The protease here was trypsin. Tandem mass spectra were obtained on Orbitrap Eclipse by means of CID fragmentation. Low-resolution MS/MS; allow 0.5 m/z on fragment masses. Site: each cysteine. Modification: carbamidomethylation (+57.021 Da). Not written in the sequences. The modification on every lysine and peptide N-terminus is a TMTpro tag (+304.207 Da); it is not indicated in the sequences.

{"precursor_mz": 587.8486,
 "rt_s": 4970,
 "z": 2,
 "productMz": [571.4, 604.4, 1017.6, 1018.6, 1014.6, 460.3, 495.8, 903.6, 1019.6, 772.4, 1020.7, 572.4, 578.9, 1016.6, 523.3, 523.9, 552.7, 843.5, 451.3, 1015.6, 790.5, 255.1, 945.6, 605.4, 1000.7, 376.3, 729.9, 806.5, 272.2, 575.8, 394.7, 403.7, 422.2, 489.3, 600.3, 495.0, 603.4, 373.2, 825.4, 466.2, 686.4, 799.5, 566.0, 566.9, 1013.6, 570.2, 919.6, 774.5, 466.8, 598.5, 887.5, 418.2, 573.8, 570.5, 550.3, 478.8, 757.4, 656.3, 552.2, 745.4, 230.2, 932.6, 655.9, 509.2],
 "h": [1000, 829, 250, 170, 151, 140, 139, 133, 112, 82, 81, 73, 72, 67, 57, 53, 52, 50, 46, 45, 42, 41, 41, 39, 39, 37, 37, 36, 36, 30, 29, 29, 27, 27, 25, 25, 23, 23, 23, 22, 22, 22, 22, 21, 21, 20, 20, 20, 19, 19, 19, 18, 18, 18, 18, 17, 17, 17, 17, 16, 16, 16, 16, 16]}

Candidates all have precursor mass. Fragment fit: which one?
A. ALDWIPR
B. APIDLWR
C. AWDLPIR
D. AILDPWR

Answer A: ALDWIPR. b and y ion matches: 10 for A, 3 for B, 5 for C and 5 for D.

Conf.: near certain, 99%
Marked peaks: 255.1 y2-NH3+ | 272.2 y2+ | 376.3 b1+ | 489.3 b2+ | 571.4 y4+ | 572.4 y4+ 13C | 578.9 prec-H2O++ | 604.4 b3+ | 605.4 b3+ 13C | 686.4 y5+ | 772.4 b4-H2O+ | 790.5 b4+ | 799.5 y6+ | 903.6 b5+ | 1000.7 b6+